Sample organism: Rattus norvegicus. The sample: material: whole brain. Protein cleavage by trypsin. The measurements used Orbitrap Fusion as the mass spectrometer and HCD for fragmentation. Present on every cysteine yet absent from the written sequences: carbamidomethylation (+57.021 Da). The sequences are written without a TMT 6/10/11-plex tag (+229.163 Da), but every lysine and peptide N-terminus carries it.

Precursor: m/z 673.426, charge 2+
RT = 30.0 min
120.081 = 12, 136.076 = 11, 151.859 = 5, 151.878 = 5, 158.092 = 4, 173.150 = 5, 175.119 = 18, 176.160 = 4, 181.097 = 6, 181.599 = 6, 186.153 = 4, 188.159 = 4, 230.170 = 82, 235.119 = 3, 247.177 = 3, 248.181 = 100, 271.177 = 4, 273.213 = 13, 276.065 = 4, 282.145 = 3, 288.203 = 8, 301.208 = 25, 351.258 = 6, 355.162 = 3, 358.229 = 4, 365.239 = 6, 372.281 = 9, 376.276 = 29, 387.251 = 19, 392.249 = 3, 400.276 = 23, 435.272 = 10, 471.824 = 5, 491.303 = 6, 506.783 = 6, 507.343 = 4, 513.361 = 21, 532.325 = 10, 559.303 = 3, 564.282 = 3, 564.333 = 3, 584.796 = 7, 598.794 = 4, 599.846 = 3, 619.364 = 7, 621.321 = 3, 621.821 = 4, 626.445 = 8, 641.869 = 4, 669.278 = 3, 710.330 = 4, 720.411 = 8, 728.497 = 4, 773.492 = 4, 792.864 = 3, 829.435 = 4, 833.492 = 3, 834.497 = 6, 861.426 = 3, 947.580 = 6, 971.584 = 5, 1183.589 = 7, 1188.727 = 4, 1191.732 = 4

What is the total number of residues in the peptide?
The peptide has 8 residues.

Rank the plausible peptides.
{"AVLLTQDK": "99%"}

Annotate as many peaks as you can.
230.170 = intact tag | 273.213 = a1 | 301.208 = b1 | 372.281 = a2 | 376.276 = y1 | 400.276 = b2 | 491.303 = y2 | 513.361 = b3 | 619.364 = y3 | 626.445 = b4 | 720.411 = y4 | 833.492 = y5

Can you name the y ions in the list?
y1, y2, y3, y4 and y5.

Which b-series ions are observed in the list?
b1, b2, b3 and b4.